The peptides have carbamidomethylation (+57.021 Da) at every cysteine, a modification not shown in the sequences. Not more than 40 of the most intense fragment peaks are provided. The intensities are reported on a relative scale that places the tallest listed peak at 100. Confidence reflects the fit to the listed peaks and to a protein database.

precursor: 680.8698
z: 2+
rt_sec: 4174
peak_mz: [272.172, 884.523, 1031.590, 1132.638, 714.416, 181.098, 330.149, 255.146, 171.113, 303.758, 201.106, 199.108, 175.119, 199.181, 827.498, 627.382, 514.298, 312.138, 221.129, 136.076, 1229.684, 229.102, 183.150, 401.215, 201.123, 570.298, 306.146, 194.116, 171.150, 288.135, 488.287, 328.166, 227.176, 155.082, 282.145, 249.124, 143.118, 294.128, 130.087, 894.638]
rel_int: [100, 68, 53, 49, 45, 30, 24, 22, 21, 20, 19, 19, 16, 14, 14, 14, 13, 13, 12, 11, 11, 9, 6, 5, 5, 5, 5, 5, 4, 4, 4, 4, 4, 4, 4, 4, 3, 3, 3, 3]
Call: MPTFGLSLLEPR - high
PTMs: none; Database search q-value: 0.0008; Source protein: Periaxin (PRX, A0A3Q2I4C1); Neutral mass: 1359.725 Da
Matched peaks: 272.172 = y2 | 884.523 = y8 | 1031.590 = y9 | 1132.638 = y10 | 714.416 = y6 | 181.098 = internal-PT-H2O | 330.149 = b3 | 255.146 = y2-NH3 | 171.113 = internal-GL | 201.106 = a2 | 199.108 = internal-PT | 175.119 = y1 | 199.181 = internal-LL-CO | 827.498 = y7 | 627.382 = y5 | 514.298 = y4 | 312.138 = b3-H2O | 221.129 = internal-TF-CO | 1229.684 = y11 | 229.102 = b2 | 401.215 = y3 | 201.123 = internal-LS | 306.146 = internal-TFG | 288.135 = internal-TFG-H2O | 227.176 = internal-LL | 249.124 = internal-TF | 143.118 = internal-GL-CO

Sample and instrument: The sample material stems from Equus caballus. Sample details: material: dental pulp of cheek tooth; extract: guanidine hydrochloride extract. The digestion used trypsin. MS/MS acquired on Q Exactive HF.